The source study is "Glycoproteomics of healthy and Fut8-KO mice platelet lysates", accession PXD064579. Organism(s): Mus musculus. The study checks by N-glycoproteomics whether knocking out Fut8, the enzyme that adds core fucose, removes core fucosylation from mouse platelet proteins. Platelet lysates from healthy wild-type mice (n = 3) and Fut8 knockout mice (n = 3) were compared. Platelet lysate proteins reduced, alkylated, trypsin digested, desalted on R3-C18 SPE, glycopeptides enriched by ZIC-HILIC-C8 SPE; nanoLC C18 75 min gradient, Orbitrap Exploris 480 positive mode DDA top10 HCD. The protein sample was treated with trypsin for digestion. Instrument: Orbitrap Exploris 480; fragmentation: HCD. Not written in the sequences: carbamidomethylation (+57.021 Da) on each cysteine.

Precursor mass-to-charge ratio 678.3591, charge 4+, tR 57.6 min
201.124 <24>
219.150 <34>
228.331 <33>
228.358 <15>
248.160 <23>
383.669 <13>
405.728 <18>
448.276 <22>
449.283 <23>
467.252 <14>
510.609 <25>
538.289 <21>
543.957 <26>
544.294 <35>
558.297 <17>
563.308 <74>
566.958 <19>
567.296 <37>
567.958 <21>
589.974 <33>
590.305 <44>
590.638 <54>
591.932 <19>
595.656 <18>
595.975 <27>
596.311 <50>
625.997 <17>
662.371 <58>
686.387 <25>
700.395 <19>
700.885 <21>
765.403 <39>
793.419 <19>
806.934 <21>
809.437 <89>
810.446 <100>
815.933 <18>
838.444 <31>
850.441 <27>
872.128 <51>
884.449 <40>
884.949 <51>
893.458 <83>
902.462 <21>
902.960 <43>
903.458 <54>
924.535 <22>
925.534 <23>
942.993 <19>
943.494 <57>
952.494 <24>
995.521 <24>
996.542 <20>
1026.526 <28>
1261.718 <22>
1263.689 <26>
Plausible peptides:
1) VTGPRLVSNHSLHETSSVFVDSLTK (90%)
Chemical formula: C118H192N34O39
Calculated mass: 2709.4086 Da
Intensity explained: 31%
Backbone bonds with an ion: 8 of 24
Protein match: Filamin-A (Flna, Q8BTM8)
Species: Mus musculus
Observed mass: 2709.407 Da
Annotated peaks:
248.160: y2
448.276: y4
563.308: y5
662.371: y6
809.437: y7
596.311: y16^3
201.124: b2
924.535: b9
1261.718: b12
884.949: y16-H2O^2
893.458: b17-NH3^2
942.993: b18-NH3^2
925.534: b9 M+1